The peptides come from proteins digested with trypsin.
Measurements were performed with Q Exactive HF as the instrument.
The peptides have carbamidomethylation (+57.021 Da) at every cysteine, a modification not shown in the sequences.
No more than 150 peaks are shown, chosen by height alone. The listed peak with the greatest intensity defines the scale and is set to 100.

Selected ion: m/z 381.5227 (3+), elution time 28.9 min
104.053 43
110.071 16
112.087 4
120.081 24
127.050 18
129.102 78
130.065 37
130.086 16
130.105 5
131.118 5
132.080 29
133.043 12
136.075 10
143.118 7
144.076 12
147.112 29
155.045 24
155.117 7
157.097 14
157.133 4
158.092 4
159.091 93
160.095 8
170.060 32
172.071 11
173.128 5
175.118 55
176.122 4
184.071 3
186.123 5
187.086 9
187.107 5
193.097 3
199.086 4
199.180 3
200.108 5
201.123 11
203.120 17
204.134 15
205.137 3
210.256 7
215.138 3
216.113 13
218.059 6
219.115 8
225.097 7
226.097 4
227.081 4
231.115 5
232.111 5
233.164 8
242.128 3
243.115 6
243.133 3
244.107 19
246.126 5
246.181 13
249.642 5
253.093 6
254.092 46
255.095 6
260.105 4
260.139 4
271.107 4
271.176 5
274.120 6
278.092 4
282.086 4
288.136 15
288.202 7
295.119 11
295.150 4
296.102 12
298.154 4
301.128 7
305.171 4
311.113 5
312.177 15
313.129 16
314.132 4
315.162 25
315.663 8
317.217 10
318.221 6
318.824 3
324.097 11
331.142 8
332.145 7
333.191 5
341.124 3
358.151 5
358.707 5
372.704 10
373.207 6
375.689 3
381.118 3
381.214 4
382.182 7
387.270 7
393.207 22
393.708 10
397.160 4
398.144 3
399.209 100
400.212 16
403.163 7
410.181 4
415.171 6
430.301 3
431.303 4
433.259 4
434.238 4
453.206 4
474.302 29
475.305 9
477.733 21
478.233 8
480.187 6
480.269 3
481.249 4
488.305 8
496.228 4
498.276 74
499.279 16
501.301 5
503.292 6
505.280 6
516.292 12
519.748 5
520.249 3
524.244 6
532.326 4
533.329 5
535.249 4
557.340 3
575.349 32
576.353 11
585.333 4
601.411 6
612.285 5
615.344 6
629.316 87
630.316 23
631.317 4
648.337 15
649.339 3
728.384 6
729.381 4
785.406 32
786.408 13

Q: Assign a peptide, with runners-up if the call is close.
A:
1. NGWGVMVSHR (0.99)

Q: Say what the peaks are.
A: 104.053 [Imm-M] | 110.071 [Imm-H] | 112.087 [Imm-R-NH3] | 129.102 [GV-CO internal] | 130.105 [GV-CO internal isotope] | 144.076 [a2] | 155.045 [b2-NH3] | 157.097 [GV internal] | 158.092 [y1-NH3] | 159.091 [Imm-W] | 160.095 [Imm-W isotope] | 172.071 [b2] | 175.118 [y1] | 176.122 [y1 isotope] | 187.107 [VS internal] | 200.108 [y3++] | 203.120 [VM-CO internal] | 216.113 [GW-CO internal] | 225.097 [SH internal] | 231.115 [VM internal] | 244.107 [GW internal] | 249.642 [y4++] | 288.136 [GVM internal] | 295.150 [y2-NH3] | 301.128 [GWG internal] | 312.177 [y2] | 315.162 [y5++] | 315.663 [y5++ isotope] | 341.124 [b3-NH3] | 358.151 [b3] | 393.207 [y7++] | 393.708 [y7++ isotope] | 397.160 [b4-H2O] | 398.144 [b4-NH3] | 399.209 [y3] | 400.212 [y3 isotope] | 415.171 [b4] | 477.733 [y8-NH3++] | 478.233 [y8-NH3++ isotope] | 480.269 [y4-H2O] | 481.249 [y4-NH3] | 496.228 [b5-H2O] | 498.276 [y4] | 499.279 [y4 isotope] | 612.285 [y5-NH3] | 629.316 [y5] | 630.316 [y5 isotope] | 631.317 [y5 2nd isotope] | 728.384 [y6] | 729.381 [y6 isotope] | 785.406 [y7] | 786.408 [y7 isotope]